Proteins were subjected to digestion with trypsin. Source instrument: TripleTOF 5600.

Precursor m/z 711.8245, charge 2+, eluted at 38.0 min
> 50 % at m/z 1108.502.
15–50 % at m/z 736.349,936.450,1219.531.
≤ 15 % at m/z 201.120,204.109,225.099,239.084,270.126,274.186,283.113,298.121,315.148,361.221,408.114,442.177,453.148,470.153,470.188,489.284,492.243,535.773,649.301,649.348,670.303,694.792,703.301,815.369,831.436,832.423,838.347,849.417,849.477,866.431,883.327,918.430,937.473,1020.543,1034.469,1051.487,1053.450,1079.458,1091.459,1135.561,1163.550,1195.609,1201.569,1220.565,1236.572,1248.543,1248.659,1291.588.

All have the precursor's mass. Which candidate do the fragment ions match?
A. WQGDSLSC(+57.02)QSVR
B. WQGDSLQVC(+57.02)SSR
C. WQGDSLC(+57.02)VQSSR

A. Matched b and y ions per candidate: 12 for A, 9 for B and 8 for C.

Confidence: high
Assigned peaks: y2 at 274.186, y3 at 361.221, y4 at 489.284, y5 at 649.301, y6 at 736.349, y7 at 849.417, y8 at 936.450, y9 at 1051.487, y10 at 1108.502, y11 at 1236.572, b2 at 315.148, b11 at 1248.543, y8-H2O at 918.430, y9-NH3 at 1034.469, y10-NH3 at 1091.459, y11-NH3 at 1219.531, b2-NH3 at 298.121, parent-NH3++ at 703.301